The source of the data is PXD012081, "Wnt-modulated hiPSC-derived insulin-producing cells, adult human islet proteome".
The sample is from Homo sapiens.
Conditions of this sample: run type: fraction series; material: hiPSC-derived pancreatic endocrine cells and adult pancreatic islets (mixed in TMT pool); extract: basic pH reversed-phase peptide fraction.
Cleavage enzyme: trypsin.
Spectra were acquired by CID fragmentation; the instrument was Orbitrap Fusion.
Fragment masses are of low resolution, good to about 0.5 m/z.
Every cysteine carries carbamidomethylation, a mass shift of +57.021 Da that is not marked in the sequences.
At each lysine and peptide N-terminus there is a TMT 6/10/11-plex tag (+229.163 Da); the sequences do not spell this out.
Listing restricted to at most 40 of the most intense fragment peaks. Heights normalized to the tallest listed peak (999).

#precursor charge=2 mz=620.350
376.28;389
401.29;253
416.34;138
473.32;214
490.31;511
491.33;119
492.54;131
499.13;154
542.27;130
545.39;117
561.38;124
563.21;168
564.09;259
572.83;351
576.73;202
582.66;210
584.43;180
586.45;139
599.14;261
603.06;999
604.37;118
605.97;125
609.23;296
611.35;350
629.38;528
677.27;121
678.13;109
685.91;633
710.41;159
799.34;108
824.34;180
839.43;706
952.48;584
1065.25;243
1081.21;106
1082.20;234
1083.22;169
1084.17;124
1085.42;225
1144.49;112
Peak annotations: 401.29 y3, 416.34 b2, 545.39 b3-18, 563.21 b3, 611.35 parent-18^2+, 677.27 y5, 710.41 b4, 824.34 y6, 839.43 b5, 952.48 b6
Candidate: GEFFELIR (99%)
PTMs: only the fixed ones
Chemical formula: C56[13C]4H91N12[15N]O15
Calculated monoisotopic mass: 1238.6862 Da
Explained intensity: 27%
Backbone bonds with an ion: 5 of 7
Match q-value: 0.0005
Protein's organism: Homo sapiens
Measured neutral mass: 1238.685 Da
Residues whose order the peaks leave open: G1-E2, I7-R8